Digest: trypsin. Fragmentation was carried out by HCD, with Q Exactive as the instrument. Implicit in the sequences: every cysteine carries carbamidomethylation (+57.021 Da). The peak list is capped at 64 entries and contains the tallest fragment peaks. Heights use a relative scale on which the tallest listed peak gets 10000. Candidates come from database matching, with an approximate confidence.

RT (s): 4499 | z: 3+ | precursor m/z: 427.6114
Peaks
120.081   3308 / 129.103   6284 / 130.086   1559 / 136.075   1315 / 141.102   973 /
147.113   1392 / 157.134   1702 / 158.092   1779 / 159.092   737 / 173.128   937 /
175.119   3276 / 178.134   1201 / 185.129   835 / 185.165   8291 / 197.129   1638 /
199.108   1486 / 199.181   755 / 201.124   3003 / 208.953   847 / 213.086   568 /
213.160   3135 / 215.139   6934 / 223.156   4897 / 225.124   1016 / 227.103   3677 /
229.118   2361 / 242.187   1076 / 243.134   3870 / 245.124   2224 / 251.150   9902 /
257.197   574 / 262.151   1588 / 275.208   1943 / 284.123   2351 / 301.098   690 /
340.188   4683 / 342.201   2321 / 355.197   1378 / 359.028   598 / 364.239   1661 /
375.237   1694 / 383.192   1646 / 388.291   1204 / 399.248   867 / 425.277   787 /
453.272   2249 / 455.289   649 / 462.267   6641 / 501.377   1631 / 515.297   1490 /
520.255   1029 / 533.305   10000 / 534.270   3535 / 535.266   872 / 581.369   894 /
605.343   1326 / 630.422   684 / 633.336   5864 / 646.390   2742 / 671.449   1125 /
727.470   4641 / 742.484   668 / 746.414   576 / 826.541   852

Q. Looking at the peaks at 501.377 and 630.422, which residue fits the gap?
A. Delta = 129.045; match: glutamate (E) (residue mass 129.043).

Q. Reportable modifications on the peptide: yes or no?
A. The answer is no.

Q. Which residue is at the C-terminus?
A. Lysine, written K.

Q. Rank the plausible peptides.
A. LVELVPEIIKK
ID confidence: high
Lower-ranked matches: nothing close

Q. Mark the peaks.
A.
| m/z | ion |
|---|---|
| 129.10 | y1-H2O |
| 130.09 | y1-NH3 |
| 147.11 | y1 |
| 185.17 | a2 |
| 213.16 | b2 |
| 257.20 | y2-H2O |
| 275.21 | y2 |
| 342.20 | b3 |
| 364.24 | y6 2+ |
| 388.29 | y3 |
| 455.29 | b4 |
| 501.38 | y4 |
| 630.42 | y5 |
| 727.47 | y6 |
| 826.54 | y7 |

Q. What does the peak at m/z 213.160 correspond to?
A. The peak at m/z 213.160 belongs to b2, i.e. the first 2 residues (LV), charge 1+.

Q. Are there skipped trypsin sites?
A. The missed-cleavage count is 1, with no cut after K10.